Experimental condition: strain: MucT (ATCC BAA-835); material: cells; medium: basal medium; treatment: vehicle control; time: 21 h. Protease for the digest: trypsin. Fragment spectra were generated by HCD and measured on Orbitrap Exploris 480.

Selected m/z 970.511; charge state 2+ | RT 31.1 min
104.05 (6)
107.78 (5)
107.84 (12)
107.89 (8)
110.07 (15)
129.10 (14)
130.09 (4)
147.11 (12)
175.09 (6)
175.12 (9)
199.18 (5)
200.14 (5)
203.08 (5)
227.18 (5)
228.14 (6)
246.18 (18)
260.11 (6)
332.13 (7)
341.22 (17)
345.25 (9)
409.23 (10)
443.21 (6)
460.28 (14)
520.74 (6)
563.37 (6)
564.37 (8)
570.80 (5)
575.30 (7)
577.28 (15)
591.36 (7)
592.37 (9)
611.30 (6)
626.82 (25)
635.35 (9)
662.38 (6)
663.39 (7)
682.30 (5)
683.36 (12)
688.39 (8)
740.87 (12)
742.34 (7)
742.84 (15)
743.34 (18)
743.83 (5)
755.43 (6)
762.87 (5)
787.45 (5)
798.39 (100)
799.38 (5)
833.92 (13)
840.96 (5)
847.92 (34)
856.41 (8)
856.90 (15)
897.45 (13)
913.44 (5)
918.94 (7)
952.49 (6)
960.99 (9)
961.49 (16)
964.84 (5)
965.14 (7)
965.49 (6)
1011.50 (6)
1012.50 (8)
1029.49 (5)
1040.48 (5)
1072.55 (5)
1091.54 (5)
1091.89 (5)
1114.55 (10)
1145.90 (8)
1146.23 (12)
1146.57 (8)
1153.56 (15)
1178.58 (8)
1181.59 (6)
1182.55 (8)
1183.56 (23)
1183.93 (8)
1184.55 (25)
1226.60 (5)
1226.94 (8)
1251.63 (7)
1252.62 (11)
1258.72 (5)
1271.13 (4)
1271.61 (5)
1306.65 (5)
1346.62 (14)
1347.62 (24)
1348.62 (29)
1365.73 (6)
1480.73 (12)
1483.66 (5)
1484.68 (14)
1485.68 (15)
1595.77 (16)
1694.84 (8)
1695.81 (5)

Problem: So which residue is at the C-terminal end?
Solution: K = lysine.

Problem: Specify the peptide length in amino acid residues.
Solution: 17 residues in total.

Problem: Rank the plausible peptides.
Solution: MQLGHDRMAIVLDDVVK
How sure: 99%

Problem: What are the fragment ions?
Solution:
immonium M: 104.05
immonium H: 110.07
y1-H2O: 129.10
y1-NH3: 130.09
y1: 147.11
int MA-CO: 175.09
int MA: 203.08
y2: 246.18
b2: 260.11
y3: 345.25
int VLDD: 443.21
y4: 460.28
b9 2+: 520.74
y5: 575.30
b10 2+: 577.28
b11 2+: 626.82
b6: 682.30
b12 2+: 683.36
y6: 688.39
b13 2+: 740.87
y7: 787.45
b14 2+: 798.39
y15 2+: 840.96
b15 2+: 847.92
b16 2+: 897.45
precursor-H2O 2+: 961.49
b9: 1040.48
b10: 1153.56
b11: 1252.62
y11: 1258.72
b13: 1480.73
b14: 1595.77
b15: 1694.84

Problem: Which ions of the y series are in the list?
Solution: y1, y2, y3, y4, y5, y6, y7, y11 and y15.